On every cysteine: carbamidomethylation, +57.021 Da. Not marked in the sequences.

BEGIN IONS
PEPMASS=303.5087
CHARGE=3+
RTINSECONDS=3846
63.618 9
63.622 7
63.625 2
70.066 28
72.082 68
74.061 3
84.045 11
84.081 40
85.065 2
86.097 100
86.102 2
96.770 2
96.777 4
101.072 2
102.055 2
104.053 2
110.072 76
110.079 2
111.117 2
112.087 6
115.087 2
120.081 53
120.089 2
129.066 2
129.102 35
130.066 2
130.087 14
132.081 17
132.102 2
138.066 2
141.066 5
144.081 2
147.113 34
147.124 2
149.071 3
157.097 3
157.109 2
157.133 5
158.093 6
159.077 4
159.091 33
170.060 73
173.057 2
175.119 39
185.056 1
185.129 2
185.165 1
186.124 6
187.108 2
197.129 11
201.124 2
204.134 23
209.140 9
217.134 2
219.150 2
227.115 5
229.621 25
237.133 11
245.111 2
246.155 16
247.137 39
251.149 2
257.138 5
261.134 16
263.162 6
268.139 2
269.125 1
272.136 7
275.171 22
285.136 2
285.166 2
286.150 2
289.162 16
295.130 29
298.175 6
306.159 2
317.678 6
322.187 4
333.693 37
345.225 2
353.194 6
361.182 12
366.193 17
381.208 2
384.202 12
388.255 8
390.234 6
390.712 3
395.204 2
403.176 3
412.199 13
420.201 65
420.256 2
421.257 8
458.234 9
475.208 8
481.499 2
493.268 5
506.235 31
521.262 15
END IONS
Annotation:
| m/z | ion |
|---|---|
| 72.082 | Imm-V |
| 74.061 | y1²⁺ |
| 84.081 | Imm-K-NH3 |
| 86.097 | Imm-L/I |
| 110.072 | Imm-H |
| 120.081 | Imm-F |
| 129.102 | y1-H2O |
| 130.087 | y1-NH3 |
| 147.113 | y1 |
| 186.124 | y2-H2O |
| 187.108 | y2-NH3 |
| 204.134 | y2 |
| 209.140 | a2 |
| 237.133 | b2 |
| 261.134 | b4²⁺ |
| 263.162 | y5²⁺ |
| 275.171 | y3 |
| 317.678 | b5²⁺ |
| 322.187 | internal HLA |
| 353.194 | b6²⁺ |
| 366.193 | b3-H2O |
| 384.202 | b3 |
| 388.255 | y4 |
| 493.268 | a4 |
| 521.262 | b4 |
Top candidate: HVFHLAGK (very strong)
Mods: none; Chemical formula: C43H65N13O9; Calculated mass: 907.5028 Da; Neutral mass: 907.504 Da

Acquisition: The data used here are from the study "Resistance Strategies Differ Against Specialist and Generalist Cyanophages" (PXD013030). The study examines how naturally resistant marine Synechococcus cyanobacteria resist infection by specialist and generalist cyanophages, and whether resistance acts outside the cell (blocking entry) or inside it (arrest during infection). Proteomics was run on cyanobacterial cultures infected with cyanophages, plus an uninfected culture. Conditions of this sample: organism: Synechococcus; treatment: cyanophage infection. The digest was prepared with trypsin. Note that the data were acquired on Q Exactive with HCD fragmentation.